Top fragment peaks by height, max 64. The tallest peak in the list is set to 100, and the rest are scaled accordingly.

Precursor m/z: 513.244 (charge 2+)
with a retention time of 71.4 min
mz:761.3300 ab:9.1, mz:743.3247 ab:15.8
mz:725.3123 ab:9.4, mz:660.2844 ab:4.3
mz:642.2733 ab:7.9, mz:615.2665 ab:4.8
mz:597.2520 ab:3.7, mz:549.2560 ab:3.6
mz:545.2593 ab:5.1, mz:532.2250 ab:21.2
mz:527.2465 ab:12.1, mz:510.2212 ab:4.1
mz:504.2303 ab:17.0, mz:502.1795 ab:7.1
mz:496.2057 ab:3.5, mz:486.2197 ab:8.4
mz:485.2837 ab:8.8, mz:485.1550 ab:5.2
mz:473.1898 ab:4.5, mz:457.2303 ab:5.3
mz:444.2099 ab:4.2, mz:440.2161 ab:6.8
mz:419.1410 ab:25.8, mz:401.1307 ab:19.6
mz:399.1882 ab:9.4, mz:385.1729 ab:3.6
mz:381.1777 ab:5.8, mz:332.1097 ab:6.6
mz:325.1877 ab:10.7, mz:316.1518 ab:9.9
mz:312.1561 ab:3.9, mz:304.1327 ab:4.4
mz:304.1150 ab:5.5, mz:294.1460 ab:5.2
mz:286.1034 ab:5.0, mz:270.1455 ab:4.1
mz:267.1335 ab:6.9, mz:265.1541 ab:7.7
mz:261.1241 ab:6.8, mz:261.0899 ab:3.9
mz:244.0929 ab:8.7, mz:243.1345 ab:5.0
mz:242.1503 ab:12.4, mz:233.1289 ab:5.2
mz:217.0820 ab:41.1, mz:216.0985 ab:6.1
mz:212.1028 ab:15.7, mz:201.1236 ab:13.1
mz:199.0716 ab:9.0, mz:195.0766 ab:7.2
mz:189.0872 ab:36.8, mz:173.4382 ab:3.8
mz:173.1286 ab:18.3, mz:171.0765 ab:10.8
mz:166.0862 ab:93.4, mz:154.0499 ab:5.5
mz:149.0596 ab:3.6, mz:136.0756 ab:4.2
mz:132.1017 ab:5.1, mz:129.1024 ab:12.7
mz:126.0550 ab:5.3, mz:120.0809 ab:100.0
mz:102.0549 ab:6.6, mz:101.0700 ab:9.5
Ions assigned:
y1 166.0862
y2 265.1541
b2 217.0820
b3 304.1150
b4 419.1410
b5 532.2250
b6 660.2844
b7 761.3300
b2-H2O 199.0716
b3-H2O 286.1034
b4-H2O 401.1307
b6-H2O 642.2733
b7-H2O 743.3247
a2 189.0872
a5 504.2303
internal-TV-CO 173.1286
internal-TV 201.1236
internal-LQ 242.1503
internal-SDL 316.1518
internal-ESD 332.1097
internal-SDLQ 444.2099
imm Q 101.0700
imm E 102.0549
imm F 120.0809
Top candidate: SESDLQTVF (prob. 99%)
Modifications: none; Calculated monoisotopic mass: 1024.4713 Da; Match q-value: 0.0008; Neutral mass: 1024.473 Da; Residues whose order the peaks leave open: S1-E2

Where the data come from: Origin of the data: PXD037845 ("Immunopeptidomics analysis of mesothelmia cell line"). Sample from Homo sapiens. Protease: none. Instrument of acquisition: Orbitrap Fusion.